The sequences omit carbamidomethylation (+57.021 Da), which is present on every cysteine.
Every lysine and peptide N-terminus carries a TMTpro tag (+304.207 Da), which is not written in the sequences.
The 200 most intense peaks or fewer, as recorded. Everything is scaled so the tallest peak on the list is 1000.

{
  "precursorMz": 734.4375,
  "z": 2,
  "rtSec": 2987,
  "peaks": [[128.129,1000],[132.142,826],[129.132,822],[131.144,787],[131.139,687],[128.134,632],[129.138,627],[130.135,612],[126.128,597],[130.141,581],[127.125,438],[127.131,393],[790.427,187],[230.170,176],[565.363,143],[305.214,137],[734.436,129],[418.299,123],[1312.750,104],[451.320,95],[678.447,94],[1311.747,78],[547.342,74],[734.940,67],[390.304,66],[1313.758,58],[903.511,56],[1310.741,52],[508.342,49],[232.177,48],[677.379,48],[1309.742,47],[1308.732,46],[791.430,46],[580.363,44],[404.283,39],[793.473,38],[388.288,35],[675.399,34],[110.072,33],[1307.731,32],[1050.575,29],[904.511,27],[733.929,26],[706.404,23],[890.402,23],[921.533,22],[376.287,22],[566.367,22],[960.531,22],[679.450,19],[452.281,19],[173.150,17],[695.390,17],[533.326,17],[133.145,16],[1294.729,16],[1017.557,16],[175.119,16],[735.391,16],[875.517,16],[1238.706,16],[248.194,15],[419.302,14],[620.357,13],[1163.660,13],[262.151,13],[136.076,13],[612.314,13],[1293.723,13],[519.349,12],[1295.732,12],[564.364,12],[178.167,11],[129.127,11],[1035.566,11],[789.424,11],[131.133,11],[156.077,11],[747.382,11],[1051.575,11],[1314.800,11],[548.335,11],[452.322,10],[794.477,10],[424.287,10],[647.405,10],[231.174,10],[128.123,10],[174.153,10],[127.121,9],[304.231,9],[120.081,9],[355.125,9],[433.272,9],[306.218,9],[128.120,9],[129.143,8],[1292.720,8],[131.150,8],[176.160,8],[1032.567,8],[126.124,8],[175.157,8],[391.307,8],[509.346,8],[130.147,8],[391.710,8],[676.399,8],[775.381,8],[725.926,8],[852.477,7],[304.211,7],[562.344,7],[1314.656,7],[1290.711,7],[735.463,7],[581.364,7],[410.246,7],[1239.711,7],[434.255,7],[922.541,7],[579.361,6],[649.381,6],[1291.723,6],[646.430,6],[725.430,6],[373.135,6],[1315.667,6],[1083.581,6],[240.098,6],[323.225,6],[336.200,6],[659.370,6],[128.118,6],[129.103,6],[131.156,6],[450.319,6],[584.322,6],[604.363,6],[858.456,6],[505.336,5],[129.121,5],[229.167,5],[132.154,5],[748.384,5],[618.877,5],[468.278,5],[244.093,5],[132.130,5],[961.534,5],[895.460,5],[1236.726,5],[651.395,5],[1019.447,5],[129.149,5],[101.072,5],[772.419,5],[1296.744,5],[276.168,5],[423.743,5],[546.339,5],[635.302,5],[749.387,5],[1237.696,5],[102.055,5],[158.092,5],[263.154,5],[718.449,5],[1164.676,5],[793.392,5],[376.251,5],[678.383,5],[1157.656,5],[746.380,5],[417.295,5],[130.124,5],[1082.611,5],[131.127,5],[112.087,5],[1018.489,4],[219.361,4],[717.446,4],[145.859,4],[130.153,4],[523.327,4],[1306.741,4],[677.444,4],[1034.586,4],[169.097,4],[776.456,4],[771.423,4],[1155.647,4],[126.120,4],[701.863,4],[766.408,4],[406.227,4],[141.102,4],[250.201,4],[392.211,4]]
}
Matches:
1. LEQDIGGK (prob. 0.99)
Modified residues: only the fixed ones
Formula: C52[13C]14H112N12[15N]4O20
Error: +1.0 ppm
Matched intensity: 85%
Bond coverage: 7 of 7
Measured neutral mass: 1466.860 Da
Labelled peaks:
m/z 451.320: y1
m/z 508.342: y2
m/z 565.363: y3
m/z 678.447: y4
m/z 793.473: y5
m/z 921.533: y6
m/z 1050.575: y7
m/z 418.299: b1
m/z 547.342: b2
m/z 675.399: b3
m/z 790.427: b4
m/z 903.511: b5
m/z 960.531: b6
m/z 1017.557: b7
m/z 548.335: y3-NH3
m/z 1032.567: y7-H2O
m/z 772.419: b4-H2O
m/z 390.304: a1
m/z 519.349: a2
m/z 647.405: a3
m/z 875.517: a5
m/z 725.430: precursor-H2O²⁺
m/z 725.926: precursor-NH3²⁺
m/z 734.436: precursor²⁺
m/z 244.093: internal QD
m/z 355.125: internal EQD-H2O
m/z 373.135: internal EQD
m/z 101.072: Imm-Q
m/z 102.055: Imm-E
m/z 305.214: cleaved tag
m/z 126.120: tag reporter
m/z 126.124: tag reporter
m/z 126.128: tag reporter
m/z 127.121: tag reporter
m/z 127.125: tag reporter
m/z 127.131: tag reporter
m/z 128.123: tag reporter
m/z 128.129: tag reporter
m/z 128.134: tag reporter
m/z 129.127: tag reporter
m/z 129.132: tag reporter
m/z 129.138: tag reporter
m/z 129.143: tag reporter
m/z 130.135: tag reporter
m/z 130.141: tag reporter
m/z 130.147: tag reporter
m/z 131.133: tag reporter
m/z 131.139: tag reporter
m/z 131.144: tag reporter
m/z 131.150: tag reporter
m/z 132.142: tag reporter
m/z 132.154: tag reporter
m/z 133.145: tag reporter
m/z 306.218: cleaved tag isotope
m/z 391.307: a1 isotope
m/z 419.302: b1 isotope
m/z 452.322: y1 isotope
m/z 509.346: y2 isotope
m/z 566.367: y3 isotope
m/z 676.399: b3 isotope
m/z 679.450: y4 isotope
m/z 734.940: precursor²⁺ isotope
m/z 791.430: b4 isotope
m/z 794.477: y5 isotope
m/z 904.511: b5 isotope
m/z 922.541: y6 isotope
m/z 961.534: b6 isotope
m/z 1051.575: y7 isotope

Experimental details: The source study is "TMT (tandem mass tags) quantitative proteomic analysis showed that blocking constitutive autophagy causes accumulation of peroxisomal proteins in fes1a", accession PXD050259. Taxonomy: Arabidopsis thaliana. Recorded for this sample: material: seedlings; medium: MS solid medium. Digestion of the proteins employed trypsin. The spectra come from Q Exactive HF, and fragmentation was by HCD.